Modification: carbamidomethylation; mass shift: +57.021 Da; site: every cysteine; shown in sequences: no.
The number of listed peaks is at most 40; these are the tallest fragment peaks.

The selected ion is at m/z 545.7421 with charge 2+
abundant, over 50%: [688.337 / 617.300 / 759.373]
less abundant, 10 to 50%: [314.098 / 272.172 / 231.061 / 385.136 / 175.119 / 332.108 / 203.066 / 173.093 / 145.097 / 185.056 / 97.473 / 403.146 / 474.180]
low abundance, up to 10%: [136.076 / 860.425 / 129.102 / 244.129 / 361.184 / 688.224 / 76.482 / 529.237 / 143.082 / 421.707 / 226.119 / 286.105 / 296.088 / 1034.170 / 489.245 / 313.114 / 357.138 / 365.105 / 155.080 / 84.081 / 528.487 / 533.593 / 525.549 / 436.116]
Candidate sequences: {"N(+0.98)DTAAAGQGER": 0.99}
Modifications: deamidation on N1
Elemental formula: C41H67N15O20
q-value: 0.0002
Stretches of unproven order: N1-D2, A6-G7, G9-E10
Annotation:
  143.082 int. AA
  145.097 int. TA-CO
  155.080 int. TA-H2O
  173.093 int. TA
  175.119 y1
  203.066 a2
  226.119 int. TAA-H2O
  231.061 b2
  244.129 int. TAA
  314.098 b3-H2O
  332.108 b3
  361.184 y3
  385.136 b4-H2O
  403.146 b4
  421.707 y9-H2O++
  474.180 b5
  489.245 y4
  529.237 y5-NH3
  617.300 y6
  688.337 y7
  759.373 y8
  860.425 y9

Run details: Species: Mus musculus. Recorded for this sample: genotype: wild type. Enzyme: trypsin. Spectra were acquired by HCD fragmentation; the instrument was Q Exactive Plus.